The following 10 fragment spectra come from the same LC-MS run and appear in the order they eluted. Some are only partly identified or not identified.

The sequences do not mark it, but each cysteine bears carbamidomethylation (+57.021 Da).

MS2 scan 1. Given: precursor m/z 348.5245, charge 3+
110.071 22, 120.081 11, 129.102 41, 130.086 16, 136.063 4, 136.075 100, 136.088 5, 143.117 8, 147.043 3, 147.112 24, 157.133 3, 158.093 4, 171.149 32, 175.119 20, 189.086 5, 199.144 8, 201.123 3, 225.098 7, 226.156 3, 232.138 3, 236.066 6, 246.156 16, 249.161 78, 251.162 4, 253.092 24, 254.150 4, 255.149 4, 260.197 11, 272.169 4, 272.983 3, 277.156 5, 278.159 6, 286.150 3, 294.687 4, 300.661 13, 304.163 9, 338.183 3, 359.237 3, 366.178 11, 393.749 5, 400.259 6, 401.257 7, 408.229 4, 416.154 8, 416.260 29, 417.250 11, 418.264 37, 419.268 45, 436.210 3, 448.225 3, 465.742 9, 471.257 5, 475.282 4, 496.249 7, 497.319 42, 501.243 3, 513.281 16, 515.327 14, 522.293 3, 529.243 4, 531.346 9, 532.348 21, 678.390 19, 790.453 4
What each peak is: y1 175.119, y2 246.156, y3 359.237, y4 416.260, y5 515.327, y6 678.390, y7++ 408.229, y8++ 465.742, b3 366.178, b4 529.243, y1-NH3 158.093, a2 201.123, a3 338.183, a4 501.243, int. DHY 416.154, Imm-H 110.071, Imm-Y 136.075
Top hit: IDHYVGIAR 99%
Theoretical neutral mass: 1042.5560 Da | Mass error: -4.1 ppm | Bond coverage: 8 of 8 | Source protein: Reticulon (LOC100752666, A0A8C2MJ08) | Measured neutral mass: 1042.552 Da

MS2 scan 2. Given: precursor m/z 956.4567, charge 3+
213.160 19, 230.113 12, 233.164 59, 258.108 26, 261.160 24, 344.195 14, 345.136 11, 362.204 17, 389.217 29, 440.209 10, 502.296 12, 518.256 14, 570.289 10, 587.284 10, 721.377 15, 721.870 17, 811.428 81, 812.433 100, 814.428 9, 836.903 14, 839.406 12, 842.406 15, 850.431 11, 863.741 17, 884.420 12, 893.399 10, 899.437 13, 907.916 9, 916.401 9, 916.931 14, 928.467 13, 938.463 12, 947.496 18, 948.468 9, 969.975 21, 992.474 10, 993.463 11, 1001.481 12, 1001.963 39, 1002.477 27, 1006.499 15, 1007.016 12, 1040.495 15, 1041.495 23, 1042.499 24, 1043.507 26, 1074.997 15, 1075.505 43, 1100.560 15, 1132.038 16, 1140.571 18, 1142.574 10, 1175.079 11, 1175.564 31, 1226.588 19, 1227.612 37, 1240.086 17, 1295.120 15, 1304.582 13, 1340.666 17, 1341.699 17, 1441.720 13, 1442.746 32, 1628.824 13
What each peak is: y3 362.204, y14++ 836.903, y17++ 1001.963, y18++ 1075.505, y19++ 1132.038, y20++ 1175.564, y21++ 1240.086, b2 261.160, b3 389.217, b4 518.256, b14++ 839.406, y3-H2O 344.195, y15-H2O++ 907.916, y17-NH3++ 993.463, y18-CH4SO++ 1043.507, y22-H2O++ 1295.120, b5-H2O 587.284, a2 233.164
Top hit: FIQESIFGICPHM(ox)TEDN(deam)KDLIQSK 75%
Measured neutral mass: 2866.348 Da

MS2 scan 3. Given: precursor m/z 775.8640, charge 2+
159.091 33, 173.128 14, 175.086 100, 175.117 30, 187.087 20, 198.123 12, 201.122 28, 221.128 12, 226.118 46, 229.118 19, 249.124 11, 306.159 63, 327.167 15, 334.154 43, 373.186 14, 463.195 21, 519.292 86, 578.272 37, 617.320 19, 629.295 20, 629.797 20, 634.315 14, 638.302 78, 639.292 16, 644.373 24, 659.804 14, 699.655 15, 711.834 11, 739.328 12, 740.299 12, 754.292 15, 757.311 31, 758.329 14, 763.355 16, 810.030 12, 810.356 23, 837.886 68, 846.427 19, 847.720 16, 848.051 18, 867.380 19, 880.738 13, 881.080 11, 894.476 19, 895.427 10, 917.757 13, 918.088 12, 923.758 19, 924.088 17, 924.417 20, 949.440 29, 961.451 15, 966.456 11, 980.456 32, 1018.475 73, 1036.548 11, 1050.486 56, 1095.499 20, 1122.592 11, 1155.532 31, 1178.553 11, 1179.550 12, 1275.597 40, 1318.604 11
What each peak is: y4 519.292, y5 634.315, y6 763.355, y7 949.440, y8 1050.486, y9 1178.553, y10 1275.597, y10++ 638.302, y11++ 711.834, b4 373.186, y10-H2O++ 629.295, int. PQT 327.167, int. PQTWED 757.311, Imm-W 159.091, y10-H2O++ isotope 629.797, y9 isotope 1179.550
Top hit: GAFPQTWEDPFQK 99%
Theoretical neutral mass: 1549.7201 Da | Mass error: -4.3 ppm | Bond coverage: 8 of 12 | Measured neutral mass: 1549.713 Da

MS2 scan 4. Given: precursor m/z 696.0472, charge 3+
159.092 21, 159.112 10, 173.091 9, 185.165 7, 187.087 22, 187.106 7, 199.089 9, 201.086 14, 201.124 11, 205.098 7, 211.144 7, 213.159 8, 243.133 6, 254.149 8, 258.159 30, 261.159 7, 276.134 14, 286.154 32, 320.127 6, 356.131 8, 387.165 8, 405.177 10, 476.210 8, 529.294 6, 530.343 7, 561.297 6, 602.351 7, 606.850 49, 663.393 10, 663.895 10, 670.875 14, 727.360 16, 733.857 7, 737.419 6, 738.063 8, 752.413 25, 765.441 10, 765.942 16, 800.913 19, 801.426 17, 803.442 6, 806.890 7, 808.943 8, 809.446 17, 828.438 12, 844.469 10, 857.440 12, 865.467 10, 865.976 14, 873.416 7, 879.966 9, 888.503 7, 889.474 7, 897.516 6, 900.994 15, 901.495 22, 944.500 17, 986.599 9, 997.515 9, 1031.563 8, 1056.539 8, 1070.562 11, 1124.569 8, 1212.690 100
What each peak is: y4 530.343, y8 986.599, y10 1212.690, y10++ 606.850, y11++ 663.393, y13++ 765.441, y15++ 865.467, y16++ 900.994, b2 286.154, a2 258.159, int. AGF 276.134, int. WAE 387.165, int. EAGF 405.177, Imm-W 159.092, y11++ isotope 663.895, y13++ isotope 765.942, y15++ isotope 865.976, y16++ isotope 901.495
Top hit: VWAEAGFLPETELLNLRK 90%
Theoretical neutral mass: 2085.1259 Da | Mass error: -2.9 ppm | Bond coverage: 7 of 17 | Source protein: Transketolase (Tkt, G3GUU5) | Measured neutral mass: 2085.120 Da

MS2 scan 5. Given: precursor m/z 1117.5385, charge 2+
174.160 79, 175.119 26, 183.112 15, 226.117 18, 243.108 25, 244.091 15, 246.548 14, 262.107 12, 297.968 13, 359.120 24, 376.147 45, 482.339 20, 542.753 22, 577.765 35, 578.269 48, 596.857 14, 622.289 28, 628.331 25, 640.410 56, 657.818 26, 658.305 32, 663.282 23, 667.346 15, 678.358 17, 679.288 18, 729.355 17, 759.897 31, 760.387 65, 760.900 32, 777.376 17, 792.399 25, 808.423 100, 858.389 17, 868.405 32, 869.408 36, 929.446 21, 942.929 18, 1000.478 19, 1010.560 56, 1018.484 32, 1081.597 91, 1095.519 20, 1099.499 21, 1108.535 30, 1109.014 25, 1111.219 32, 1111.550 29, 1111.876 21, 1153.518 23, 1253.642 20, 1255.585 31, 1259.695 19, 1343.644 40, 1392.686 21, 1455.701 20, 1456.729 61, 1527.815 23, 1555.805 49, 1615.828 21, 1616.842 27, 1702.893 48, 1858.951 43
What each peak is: y2 262.107, y3 376.147, y6 663.282, y10 1153.518, b4 482.339, b6 640.410, b10 1010.560, b11 1081.597, b16 1702.893, b18 1858.951, y2-H2O 244.091, y3-NH3 359.120, precursor-H2O++ 1108.535
Top hit: RVIISAPSADAPM(ox)FVMGVNQD 45% or RVIISAPSADAPMFVM(ox)GVNQD 45%
The peaks do not settle the modification site.
Measured neutral mass: 2233.062 Da

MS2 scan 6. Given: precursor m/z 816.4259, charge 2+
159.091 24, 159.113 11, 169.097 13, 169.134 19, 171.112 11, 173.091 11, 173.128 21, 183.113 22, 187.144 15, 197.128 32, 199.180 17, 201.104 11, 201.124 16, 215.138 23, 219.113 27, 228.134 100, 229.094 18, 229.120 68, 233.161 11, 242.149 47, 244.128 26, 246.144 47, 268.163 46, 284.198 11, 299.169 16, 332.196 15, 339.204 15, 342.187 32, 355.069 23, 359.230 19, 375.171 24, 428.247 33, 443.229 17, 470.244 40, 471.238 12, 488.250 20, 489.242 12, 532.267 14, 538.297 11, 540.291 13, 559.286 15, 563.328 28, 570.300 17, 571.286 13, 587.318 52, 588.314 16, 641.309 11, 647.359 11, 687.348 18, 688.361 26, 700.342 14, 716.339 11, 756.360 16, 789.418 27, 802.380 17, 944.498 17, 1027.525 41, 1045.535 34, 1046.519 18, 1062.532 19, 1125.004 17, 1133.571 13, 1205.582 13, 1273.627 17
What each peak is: y2 246.144, y3 359.230, y5 587.318, y6 688.361, b3 244.128, b4 375.171, b5 488.250, b6 559.286, b11 944.498, b12 1045.535, b14 1273.627, y2-H2O 228.134, y2-NH3 229.120, y5-NH3 570.300, b2-H2O 169.097, b5-H2O 470.244, b9-H2O 756.360, b12-H2O 1027.525, a2 159.113, int. IAG 242.149, int. IAGG 299.169, int. ITPM 443.229
Top hit: SVGMIAGGTGITPMLQV 99%
Theoretical neutral mass: 1630.8422 Da | Mass error: -3.1 ppm | Bond coverage: 8 of 16 | Measured neutral mass: 1630.837 Da

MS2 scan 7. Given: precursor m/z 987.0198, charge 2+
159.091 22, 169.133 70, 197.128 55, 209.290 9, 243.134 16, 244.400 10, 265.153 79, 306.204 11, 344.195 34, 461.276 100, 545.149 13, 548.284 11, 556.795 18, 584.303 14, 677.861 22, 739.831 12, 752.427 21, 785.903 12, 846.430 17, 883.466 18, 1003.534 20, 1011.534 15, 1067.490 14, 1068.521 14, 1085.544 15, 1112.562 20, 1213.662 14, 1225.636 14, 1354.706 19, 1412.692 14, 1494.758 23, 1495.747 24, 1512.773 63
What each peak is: y2 265.153, y4 461.276, b7 752.427, b8 883.466, b9 1011.534, b10 1112.562, b10++ 556.795, b12 1354.706, b12++ 677.861, b14 1512.773, b10-NH3++ 548.284, b14-H2O 1494.758, b14-NH3 1495.747, b16-NH3++ 846.430, int. PV-CO 169.133, int. PV 197.128, int. LE 243.134, int. PVF 344.195
Top hit: DAIKPNLMQTLEGTPVFV 90%
Theoretical neutral mass: 1972.0339 Da | Mass error: -4.5 ppm | Bond coverage: 7 of 17 | Measured neutral mass: 1972.025 Da

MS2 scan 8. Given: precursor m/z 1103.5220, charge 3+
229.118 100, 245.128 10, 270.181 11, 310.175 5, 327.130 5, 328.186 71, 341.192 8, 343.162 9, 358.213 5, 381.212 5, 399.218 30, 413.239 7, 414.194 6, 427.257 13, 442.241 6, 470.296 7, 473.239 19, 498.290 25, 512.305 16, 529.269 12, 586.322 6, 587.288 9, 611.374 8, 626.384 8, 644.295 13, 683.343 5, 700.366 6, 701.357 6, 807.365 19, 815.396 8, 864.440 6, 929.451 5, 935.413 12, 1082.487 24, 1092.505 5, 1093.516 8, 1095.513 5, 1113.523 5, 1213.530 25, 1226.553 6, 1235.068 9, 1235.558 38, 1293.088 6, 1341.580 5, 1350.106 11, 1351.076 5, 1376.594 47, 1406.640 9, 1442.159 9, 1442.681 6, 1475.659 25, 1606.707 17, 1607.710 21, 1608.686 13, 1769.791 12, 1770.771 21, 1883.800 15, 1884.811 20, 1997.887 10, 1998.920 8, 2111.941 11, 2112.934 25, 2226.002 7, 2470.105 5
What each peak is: none made
Top hit: unknown
Measured neutral mass: 3307.544 Da

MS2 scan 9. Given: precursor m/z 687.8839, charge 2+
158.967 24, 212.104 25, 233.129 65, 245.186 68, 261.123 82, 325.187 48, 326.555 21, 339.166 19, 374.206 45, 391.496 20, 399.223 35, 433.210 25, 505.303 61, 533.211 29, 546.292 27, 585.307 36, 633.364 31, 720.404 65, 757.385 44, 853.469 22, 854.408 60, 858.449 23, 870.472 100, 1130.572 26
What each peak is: y2 245.186, y4 505.303, b4 399.223, b5 546.292, b7 757.385, b8 870.472, b10 1130.572, int. PNL 325.187, int. LPY 374.206, int. GLDF 433.210, int. PNLPY 585.307
Top hit: LGLDFPNLPYLI 45% or LGLDFPNLPYLL 45%
I/L variants: identical fragment masses.
Measured neutral mass: 1373.753 Da

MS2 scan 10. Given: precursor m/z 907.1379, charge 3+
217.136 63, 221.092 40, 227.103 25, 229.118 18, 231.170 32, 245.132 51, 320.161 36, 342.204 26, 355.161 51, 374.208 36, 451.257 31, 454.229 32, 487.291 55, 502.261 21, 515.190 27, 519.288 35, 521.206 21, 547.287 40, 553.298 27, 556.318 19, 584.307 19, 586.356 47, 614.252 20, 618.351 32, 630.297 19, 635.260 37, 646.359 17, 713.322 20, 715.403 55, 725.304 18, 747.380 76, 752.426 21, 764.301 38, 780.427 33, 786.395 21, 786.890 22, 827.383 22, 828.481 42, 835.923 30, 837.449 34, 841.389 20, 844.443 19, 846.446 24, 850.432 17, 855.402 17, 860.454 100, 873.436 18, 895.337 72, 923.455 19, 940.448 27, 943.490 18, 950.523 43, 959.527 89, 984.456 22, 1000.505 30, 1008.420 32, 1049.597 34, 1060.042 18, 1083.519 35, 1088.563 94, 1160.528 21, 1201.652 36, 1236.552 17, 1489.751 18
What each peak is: y2 231.170, y4 451.257, b2 245.132, b5 584.307, b6 747.380, b7 860.454, b8 959.527, b9 1088.563, b10 1201.652, b12 1489.751, a2 217.136, a5 556.318, int. YGV 320.161, int. LVE 342.204, int. PEQ 355.161, int. PIY 374.208, int. PEQV 454.229, int. PIYL 487.291, int. QCPE 515.190, int. PEQVV 553.298, int. PIYLV 586.356, int. PIYLVE 715.403
Top hit: LMEPIYLVEIQCPEQVVGGIYGVL 90%
Theoretical neutral mass: 2718.4012 Da | Mass error: -3.4 ppm | Bond coverage: 10 of 23 | Measured neutral mass: 2718.392 Da

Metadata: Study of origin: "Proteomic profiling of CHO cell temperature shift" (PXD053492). Taxon: Cricetulus griseus. Digestion was done with trypsin. Acquisition details: instrument Orbitrap Eclipse, fragmentation HCD.